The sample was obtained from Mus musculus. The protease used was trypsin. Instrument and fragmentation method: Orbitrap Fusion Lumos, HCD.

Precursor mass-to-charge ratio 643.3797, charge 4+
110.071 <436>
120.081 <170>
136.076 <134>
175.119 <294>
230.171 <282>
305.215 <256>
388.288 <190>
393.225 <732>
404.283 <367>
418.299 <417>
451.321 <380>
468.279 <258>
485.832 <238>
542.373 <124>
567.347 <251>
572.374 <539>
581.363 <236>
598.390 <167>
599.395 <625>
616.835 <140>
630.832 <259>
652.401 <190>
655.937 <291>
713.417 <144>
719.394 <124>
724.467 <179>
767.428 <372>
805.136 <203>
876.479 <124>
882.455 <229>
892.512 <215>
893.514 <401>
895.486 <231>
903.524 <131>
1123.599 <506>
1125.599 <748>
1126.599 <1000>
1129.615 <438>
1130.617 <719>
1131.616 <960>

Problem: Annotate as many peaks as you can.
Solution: 451.321 (y1 +K(+304.21)); 485.832 (y3++ +SK(+304.21)); 542.373 (y4++ +I); 599.395 (y5++ +N); 655.937 (y6++ +L); 724.467 (y7++ +H); 468.279 (b1 +(+304.21)-Y); 581.363 (b2 +I); 652.401 (b3 +A); 767.428 (b4 +D); 895.486 (b5 +Q); 1123.599 (b7 +LD); 630.832 (b8++ +H); 110.071 (immonium H); 136.076 (immonium Y); 305.215 (tag ion)

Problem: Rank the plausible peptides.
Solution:
- (+304.21)-YIADQLDHLNISK(+304.21)K(+304.21) [good]

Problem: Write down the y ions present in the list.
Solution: y1, y3, y4, y5, y6 and y7.